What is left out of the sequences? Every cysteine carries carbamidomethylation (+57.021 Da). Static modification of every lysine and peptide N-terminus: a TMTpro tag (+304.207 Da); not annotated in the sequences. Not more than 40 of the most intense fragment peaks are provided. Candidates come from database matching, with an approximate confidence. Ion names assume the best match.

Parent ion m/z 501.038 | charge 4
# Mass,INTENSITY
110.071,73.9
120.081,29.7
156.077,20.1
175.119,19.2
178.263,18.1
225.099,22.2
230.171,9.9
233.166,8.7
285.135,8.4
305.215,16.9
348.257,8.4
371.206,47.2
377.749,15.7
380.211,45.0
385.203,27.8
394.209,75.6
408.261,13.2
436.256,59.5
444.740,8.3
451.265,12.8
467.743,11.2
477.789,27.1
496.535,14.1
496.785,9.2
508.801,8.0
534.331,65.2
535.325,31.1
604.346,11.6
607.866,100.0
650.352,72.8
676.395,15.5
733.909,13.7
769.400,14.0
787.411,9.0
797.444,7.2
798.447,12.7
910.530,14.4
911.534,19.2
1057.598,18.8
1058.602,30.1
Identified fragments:
mz,ion
175.119,y1
377.749,y3 2+
477.789,y5 2+
534.331,y6 2+
607.866,y7 2+
676.395,y8 2+
451.265,y8 3+
733.909,y9 2+
436.256,b1
535.325,b2
650.352,b3
787.411,b4
394.209,b4 2+
467.743,b5 2+
769.400,b4-H2O
385.203,b4-H2O 2+
408.261,a1
496.535,precursor-H2O 4+
496.785,precursor-NH3 4+
285.135,int. HF
110.071,Imm-H
120.081,Imm-F
305.215,cleaved tag
Peptide candidates:
1. MVN(deam)HFIAEFKR (99%)
PTMs: deamidation on N3
Molecular formula: C80[13C]14H147N19[15N]4O22S
Taxon: Mus musculus
Measured neutral mass: 2000.123 Da

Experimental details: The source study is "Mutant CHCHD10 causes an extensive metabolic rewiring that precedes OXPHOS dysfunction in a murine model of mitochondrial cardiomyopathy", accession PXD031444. Species of origin: Mus musculus. Experimental condition: material: heart. Proteins were cut into peptides with trypsin. Fragmentation: HCD; instrument: Orbitrap Fusion Lumos.